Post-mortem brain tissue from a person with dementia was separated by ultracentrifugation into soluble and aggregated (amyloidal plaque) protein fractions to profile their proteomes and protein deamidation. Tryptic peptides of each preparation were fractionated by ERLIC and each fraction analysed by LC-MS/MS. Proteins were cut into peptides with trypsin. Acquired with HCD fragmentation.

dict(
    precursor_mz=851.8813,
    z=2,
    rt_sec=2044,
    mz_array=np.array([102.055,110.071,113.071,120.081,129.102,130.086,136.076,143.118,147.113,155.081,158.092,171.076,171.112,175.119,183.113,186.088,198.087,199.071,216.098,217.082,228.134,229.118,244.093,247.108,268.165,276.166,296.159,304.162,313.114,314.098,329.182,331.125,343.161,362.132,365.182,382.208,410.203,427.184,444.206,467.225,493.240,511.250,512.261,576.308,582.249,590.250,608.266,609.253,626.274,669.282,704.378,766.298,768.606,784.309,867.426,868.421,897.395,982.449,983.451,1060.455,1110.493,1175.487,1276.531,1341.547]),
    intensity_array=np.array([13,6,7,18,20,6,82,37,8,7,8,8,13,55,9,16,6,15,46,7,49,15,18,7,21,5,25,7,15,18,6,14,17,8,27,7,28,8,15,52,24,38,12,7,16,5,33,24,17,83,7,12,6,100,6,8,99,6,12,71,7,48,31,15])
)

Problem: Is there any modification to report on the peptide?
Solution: Yes, it carries deamidation on Q13.

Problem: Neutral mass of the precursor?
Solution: That works out to 1701.748 Da: (m/z − 1.00728) × 2.

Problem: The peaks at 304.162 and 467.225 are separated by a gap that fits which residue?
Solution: The peaks are 163.063 apart, matching tyrosine (Y) with residue mass 163.063.

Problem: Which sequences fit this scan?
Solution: QALNTDYLDSDYQ[+0.9840]R 0.99

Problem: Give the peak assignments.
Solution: 784.31 = y6, 897.40 = y7, 669.28 = y5, 136.08 = imm. Y, 1060.46 = y8, 175.12 = y1, 467.23 = y3, 228.13 = int(LN), 1175.49 = y9, 216.10 = int(NT), 511.25 = b5-NH3, 1276.53 = y10, 410.20 = b4-NH3, 296.16 = b3-NH3, 626.27 = b6-NH3, 582.25 = y4, 199.07 = int(TD-H2O), 313.11 = int(NTD-H2O), 444.21 = int(LNTD), 229.12 = int(LD), 331.13 = int(NTD), 766.30 = y6-H2O, 158.09 = y1-NH3, 304.16 = y2, 217.08 = int(TD), 198.09 = int(NT-H2O), 329.18 = int(LNT)

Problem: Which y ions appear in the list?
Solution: y1, y2, y3, y4, y5, y6, y7, y8, y9 and y10.

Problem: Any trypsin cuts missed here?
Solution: No missed cleavages.